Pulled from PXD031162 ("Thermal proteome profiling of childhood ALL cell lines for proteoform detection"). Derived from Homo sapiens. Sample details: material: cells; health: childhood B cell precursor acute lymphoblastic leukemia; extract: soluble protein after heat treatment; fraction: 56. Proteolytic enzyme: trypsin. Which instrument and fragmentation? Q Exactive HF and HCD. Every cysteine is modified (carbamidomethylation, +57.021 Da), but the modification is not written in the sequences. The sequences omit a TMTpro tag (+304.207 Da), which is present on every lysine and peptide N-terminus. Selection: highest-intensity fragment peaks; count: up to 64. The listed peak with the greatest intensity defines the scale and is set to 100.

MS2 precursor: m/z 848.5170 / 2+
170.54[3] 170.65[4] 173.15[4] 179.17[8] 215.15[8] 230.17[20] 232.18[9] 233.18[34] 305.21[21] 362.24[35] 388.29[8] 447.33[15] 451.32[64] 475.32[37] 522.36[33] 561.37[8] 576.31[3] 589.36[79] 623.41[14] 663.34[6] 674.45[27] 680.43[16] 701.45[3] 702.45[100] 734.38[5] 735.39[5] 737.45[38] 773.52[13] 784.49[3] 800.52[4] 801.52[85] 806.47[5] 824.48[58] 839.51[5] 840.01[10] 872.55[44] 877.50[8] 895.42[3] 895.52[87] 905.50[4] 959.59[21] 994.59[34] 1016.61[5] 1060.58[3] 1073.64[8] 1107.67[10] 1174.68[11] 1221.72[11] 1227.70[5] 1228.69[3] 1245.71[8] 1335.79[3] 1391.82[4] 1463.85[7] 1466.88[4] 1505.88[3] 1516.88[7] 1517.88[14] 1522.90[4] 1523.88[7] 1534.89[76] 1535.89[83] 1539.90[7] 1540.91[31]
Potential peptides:
#1 GLNLVASGGTAK, 99%
Share of listed intensity explained: 71% | Cleavages seen: 11 of 11 | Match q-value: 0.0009 | Protein match: Bifunctional purine biosynthesis protein ATIC (ATIC, P31939) | Position in protein: 28-39 | Organism: Homo sapiens | Neutral mass: 1695.019 Da | Cleavage: one end was not made by the enzyme | Stretches of unproven order: none
Fragment annotation:
m/z 305.21: cleaved tag
m/z 362.24: b1
m/z 447.33: a2
m/z 451.32: y1
m/z 475.32: b2
m/z 522.36: y2
m/z 561.37: a3
m/z 589.36: b3
m/z 623.41: y3
m/z 674.45: a4
m/z 680.43: y4
m/z 702.45: b4
m/z 737.45: y5
m/z 773.52: a5
m/z 784.49: b5-17
m/z 801.52: b5
m/z 806.47: y6-18
m/z 824.48: y6
m/z 839.51: prec-18^2
m/z 840.01: prec-17^2
m/z 872.55: b6
m/z 877.50: y7-18
m/z 895.52: y7
m/z 959.59: b7
m/z 994.59: y8
m/z 1016.61: b8
m/z 1073.64: b9
m/z 1107.67: y9
m/z 1174.68: b10
m/z 1221.72: y10
m/z 1227.70: b11-18
m/z 1228.69: b11-17
m/z 1245.71: b11